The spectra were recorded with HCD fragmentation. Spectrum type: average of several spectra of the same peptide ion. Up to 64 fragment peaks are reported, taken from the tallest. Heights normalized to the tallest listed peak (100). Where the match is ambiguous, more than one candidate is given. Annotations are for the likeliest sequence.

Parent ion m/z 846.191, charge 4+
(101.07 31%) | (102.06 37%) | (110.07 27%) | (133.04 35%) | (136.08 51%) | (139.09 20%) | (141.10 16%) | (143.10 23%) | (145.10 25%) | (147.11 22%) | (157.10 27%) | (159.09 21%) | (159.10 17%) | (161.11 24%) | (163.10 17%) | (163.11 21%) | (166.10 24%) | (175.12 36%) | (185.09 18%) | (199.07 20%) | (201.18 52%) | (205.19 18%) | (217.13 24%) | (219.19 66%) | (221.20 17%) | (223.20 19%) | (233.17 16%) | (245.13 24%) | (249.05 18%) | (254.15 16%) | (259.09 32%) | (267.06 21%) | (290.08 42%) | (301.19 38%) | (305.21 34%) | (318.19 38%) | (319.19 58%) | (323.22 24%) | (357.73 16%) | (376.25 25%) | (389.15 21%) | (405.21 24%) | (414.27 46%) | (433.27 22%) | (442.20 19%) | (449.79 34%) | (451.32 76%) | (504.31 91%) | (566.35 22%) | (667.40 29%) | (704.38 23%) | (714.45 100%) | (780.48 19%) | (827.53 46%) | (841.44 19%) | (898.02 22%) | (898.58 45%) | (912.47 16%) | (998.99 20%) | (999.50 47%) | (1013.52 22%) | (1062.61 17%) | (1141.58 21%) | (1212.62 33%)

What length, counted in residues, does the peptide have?
It contains 28 residues.

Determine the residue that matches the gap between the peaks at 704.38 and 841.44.
The distance between the peaks is 137.06, which fits the residue mass of histidine (H), 137.06.

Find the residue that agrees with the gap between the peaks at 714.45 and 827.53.
The match is leucine or isoleucine (L/I): gap 113.08, residue mass 113.08.

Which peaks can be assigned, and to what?
175.12 y1; 405.21 y3; 704.38 y5; 841.44 y6; 912.47 y7; 1013.52 y8; 1141.58 y9; 1212.62 y10; 998.99 y17(2+); 376.25 b1; 433.27 b2; 504.31 b3; 714.45 b5; 827.53 b6; 898.58 b7; 389.15 int C[Carbamidomethyl]EV; 442.20 int PSQE; 101.07 immonium Q; 102.06 immonium E; 110.07 immonium H; 133.04 immonium C(cam); 159.09 immonium W; 305.21 tag ion; 999.50 y17(2+) iso1

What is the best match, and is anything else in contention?
[iTRAQ8plex]-AGAPLLAC[Carbamidomethyl]EVVPSQEETLAQTAHWITER (confidence 99%)

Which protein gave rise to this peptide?
NMN amidohydrolase-like protein YfaY (yfaY, P77808), residues 288 to 315.

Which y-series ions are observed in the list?
y1, y3, y5, y6, y7, y8, y9, y10 and y17.